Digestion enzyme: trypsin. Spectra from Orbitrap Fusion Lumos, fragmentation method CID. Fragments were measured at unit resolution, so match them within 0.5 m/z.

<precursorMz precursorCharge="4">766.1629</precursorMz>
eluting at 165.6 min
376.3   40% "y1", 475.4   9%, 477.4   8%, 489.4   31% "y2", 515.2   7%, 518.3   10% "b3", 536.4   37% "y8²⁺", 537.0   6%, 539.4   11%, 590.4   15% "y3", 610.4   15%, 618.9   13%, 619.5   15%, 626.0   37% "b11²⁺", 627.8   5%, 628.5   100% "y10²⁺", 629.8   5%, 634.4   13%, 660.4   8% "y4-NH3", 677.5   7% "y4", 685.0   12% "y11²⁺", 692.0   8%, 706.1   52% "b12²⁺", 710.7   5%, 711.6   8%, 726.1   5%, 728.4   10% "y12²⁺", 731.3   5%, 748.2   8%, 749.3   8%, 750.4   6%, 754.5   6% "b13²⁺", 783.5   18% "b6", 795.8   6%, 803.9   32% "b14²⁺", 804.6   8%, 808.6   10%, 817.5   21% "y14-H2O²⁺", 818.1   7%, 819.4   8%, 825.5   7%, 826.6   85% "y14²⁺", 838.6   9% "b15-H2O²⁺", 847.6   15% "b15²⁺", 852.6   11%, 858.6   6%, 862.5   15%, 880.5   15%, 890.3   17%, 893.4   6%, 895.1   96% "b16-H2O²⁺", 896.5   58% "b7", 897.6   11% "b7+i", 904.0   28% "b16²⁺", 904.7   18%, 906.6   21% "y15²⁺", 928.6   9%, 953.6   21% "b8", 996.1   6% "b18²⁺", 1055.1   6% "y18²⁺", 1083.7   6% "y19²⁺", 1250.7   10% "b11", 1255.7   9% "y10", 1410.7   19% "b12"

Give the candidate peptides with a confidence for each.
[TMT6plex]-SNSPPALGPEAC[Carbamidomethyl]PVSLPSPPEASTLK[TMT6plex] (prob. 0.99)